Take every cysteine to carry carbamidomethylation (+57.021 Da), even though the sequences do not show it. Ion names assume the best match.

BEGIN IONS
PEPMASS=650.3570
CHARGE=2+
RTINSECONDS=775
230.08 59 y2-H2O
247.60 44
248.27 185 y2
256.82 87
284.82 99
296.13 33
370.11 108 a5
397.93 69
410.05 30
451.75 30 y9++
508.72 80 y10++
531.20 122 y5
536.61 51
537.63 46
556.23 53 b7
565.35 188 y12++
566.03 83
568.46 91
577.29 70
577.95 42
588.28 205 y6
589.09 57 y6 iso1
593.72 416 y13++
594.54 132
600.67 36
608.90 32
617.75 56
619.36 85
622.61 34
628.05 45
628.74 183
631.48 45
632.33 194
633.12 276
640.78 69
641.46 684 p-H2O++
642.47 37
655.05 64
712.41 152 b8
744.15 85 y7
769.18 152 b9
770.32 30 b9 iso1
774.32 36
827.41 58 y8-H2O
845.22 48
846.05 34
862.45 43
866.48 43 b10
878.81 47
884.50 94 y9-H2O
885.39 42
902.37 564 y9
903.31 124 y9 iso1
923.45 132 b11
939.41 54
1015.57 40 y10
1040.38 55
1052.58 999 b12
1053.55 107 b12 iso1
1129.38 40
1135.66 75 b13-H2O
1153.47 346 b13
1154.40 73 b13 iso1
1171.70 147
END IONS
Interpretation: LGGGIGTRGPGETK [firm]
Mods: none; Formula: C54H94N18O19; Theoretical neutral mass: 1298.6943 Da; Precursor mass error: +4.0 ppm; Bonds covered: 11 of 13; From protein: GTPase HflX (hflX, A0A2T5IKH8); Position in protein: 145-158; Protein's organism: Trichococcus patagoniensis; Neutral mass: 1298.699 Da; Stretches of unproven order: G6-T7

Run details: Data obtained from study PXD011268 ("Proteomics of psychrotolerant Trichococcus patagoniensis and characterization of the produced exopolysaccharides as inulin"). Taxonomy: Trichococcus patagoniensis. Experimental condition: strain: DSM 18806T; material: cells; treatment: growth at 0 °C; extract: French press lysate, in-gel tryptic digest; fraction: gel slice c. Digest: trypsin. Acquisition details: instrument LTQ Orbitrap, fragmentation CID. Fragment tolerance: 0.5 m/z.